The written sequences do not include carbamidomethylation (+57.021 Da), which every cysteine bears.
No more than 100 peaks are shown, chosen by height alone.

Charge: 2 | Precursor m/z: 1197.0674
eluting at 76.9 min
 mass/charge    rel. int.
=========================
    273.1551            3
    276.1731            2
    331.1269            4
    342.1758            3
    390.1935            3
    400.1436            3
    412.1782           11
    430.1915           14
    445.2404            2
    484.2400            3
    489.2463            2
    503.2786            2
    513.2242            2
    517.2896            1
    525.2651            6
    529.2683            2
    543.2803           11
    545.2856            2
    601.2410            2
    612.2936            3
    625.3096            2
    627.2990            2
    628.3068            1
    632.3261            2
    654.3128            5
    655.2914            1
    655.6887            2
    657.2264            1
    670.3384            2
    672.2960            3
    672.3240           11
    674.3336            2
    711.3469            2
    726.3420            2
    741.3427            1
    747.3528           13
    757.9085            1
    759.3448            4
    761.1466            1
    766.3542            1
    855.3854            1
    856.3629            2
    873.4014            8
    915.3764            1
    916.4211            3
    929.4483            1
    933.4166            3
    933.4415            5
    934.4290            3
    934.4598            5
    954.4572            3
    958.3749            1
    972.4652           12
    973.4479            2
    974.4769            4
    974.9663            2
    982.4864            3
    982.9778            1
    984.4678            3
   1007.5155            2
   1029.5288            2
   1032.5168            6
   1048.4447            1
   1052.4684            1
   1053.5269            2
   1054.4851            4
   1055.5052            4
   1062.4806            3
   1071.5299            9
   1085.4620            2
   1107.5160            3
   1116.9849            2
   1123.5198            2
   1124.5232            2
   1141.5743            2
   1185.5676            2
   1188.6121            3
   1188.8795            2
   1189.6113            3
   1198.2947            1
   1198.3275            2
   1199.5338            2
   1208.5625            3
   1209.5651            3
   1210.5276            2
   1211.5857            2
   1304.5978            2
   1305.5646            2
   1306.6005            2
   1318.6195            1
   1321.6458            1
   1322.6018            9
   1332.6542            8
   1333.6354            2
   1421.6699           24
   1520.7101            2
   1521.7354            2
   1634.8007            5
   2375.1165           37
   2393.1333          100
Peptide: DNTVIESNVVNFQWDELDGAK
Probability correct: 99%
Modified residues: none; Molecular formula: C104H157N27O38; Calculated mass: 2392.1183 Da; Share of listed intensity explained: 64%; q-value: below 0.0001; Protein match: Fibronectin, type III domain protein (Fjoh_0621, A5FMB7); Position in protein: 39-59; Measured neutral mass: 2392.120 Da
Fragment ions:
ion	m/z
b3	331.1269
y4	390.1935
b4-H2O	412.1782
b4	430.1915
internal VNFQ	489.2463
y5	503.2786
b5-H2O	525.2651
b5	543.2803
y6	632.3261
b6-H2O	654.3128
b6-NH3	655.2914
b6	672.3240
y12++	711.3469
b7-H2O	741.3427
y7	747.3528
b7	759.3448
b8-H2O	855.3854
b8-NH3	856.3629
b8	873.4014
y8-NH3	916.4211
y8	933.4415
b9-H2O	954.4572
b9	972.4652
y17++	982.4864
b10-H2O	1053.5269
b10-NH3	1054.4851
b10	1071.5299
b11	1185.5676
y10	1208.5625
y10 13C	1209.5651
y11-H2O	1304.5978
y11-NH3	1305.5646
y11	1322.6018
b12	1332.6542
y12	1421.6699
y13	1520.7101
y14	1634.8007
parent	2393.1333

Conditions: Biological source: Flavobacterium johnsoniae. Sample details: medium: CYE medium. The digest was prepared with trypsin. The spectra were recorded on timsTOF Pro.